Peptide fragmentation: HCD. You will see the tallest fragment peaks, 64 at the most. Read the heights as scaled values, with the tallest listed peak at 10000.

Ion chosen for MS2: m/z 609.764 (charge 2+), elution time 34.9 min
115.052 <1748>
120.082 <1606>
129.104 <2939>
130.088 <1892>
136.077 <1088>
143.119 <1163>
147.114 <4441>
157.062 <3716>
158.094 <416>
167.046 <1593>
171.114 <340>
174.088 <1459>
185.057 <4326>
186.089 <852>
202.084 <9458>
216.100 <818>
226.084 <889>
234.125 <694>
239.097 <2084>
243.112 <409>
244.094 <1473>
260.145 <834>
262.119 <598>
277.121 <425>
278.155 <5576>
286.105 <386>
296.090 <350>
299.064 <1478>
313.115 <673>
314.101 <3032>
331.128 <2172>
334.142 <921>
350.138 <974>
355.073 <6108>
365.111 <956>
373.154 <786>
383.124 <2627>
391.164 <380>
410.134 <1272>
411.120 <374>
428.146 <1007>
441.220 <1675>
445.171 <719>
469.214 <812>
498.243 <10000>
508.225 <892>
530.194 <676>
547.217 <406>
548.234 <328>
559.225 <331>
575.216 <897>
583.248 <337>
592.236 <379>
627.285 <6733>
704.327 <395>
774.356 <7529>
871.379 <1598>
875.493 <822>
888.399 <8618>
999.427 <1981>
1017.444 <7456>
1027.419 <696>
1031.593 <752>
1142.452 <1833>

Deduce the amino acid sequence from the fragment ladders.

Neutral mass 1217.513 Da (precursor m/z 609.764, 2+).

From a start of water plus a proton (19.018), the y ions read from the C-terminal end:
y1 147.114: +128.096 = K
y2 278.155: +131.041 = M
y3 441.220: +163.065 = Y
y4 498.243: +57.023 = G
y5 627.285: +129.042 = E
y6 774.356: +147.071 = F
y7 888.399: +114.043 = N
y8 1017.444: +129.045 = E
Last y ion to MH+: 201.08 = a gap, perhaps N + S

Start at 1.007 (a proton) and follow the b series from the N-terminus:
b2 202.084: +201.077 = a gap, perhaps N + S
b3 331.128: +129.044 = E
b4 445.171: +114.043 = N
b5 592.236: +147.065 = F

Reading, N- to C-terminus: <gap 201.077>ENFEGYMK (unresolved stretches are given as masses).

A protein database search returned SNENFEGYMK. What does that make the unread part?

- SN: calculated 201.075, observed 201.077
Peptide mass: 1217.502 Da (calculated).

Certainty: 99%
Annotation: y4 = 498.243, b2 = 202.084, y7 = 888.399, y6 = 774.356, y8 = 1017.444, y5 = 627.285, y2 = 278.155, y1 = 147.114, b2-NH3 = 185.057, b3-NH3 = 314.101, y1-H2O = 129.104, b3 = 331.128, y8-H2O = 999.427, y1-NH3 = 130.088, y3 = 441.220, Imm-F = 120.082, y7-NH3 = 871.379, int(NE) = 244.094, a2 = 174.088, Imm-Y = 136.077, b4-NH3 = 428.146, int(EGY) = 350.138, int(FEG) = 334.142, b5-NH3 = 575.216, int(NE-H2O) = 226.084, y2-H2O = 260.145, int(NE-CO) = 216.100, int(ENF-H2O) = 373.154, b4 = 445.171, int(NF-CO) = 234.125, b3-H2O = 313.115, int(NF) = 262.119, int(FE) = 277.121, int(ENF) = 391.164, b5 = 592.236